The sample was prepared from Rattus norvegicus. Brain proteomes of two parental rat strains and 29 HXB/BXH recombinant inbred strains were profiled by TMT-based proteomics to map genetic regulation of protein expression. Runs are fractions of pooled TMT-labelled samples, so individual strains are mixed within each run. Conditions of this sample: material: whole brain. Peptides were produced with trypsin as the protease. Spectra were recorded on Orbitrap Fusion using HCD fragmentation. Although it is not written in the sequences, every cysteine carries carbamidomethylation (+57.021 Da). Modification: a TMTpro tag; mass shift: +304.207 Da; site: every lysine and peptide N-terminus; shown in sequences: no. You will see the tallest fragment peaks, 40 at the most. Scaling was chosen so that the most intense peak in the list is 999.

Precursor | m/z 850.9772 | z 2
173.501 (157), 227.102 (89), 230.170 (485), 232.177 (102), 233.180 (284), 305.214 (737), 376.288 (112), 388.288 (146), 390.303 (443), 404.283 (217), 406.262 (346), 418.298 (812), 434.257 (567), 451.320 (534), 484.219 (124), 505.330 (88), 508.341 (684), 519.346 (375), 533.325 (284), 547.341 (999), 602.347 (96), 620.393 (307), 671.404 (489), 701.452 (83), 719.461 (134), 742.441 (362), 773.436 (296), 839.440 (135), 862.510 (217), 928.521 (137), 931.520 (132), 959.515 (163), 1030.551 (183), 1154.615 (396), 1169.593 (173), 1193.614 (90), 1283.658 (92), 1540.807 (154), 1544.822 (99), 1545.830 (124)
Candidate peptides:
1. VFCQPWQK, probability 0.90
Formula: C67[13C]14H123N15[15N]4O18S; Theoretical neutral mass: 1699.9365 Da; Explained intensity: 17%; Backbone bonds with an ion: 3 of 7; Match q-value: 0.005
Matched peaks:
173.501 157 unknown
227.102 89 unknown
230.170 485 unknown
232.177 102 unknown
233.180 284 unknown
305.214 737 whole tag
376.288 112 a1
388.288 146 unknown
390.303 443 unknown
404.283 217 b1
406.262 346 unknown
418.298 812 unknown
434.257 567 unknown
451.320 534 y1
484.219 124 unknown
505.330 88 unknown
508.341 684 unknown
519.346 375 unknown
533.325 284 unknown
547.341 999 unknown
602.347 96 unknown
620.393 307 unknown
671.404 489 unknown
701.452 83 unknown
719.461 134 unknown
742.441 362 unknown
773.436 296 unknown
839.440 135 b4
862.510 217 y4
928.521 137 unknown
931.520 132 unknown
959.515 163 unknown
1030.551 183 unknown
1154.615 396 unknown
1169.593 173 unknown
1193.614 90 unknown
1283.658 92 unknown
1540.807 154 unknown
1544.822 99 unknown
1545.830 124 unknown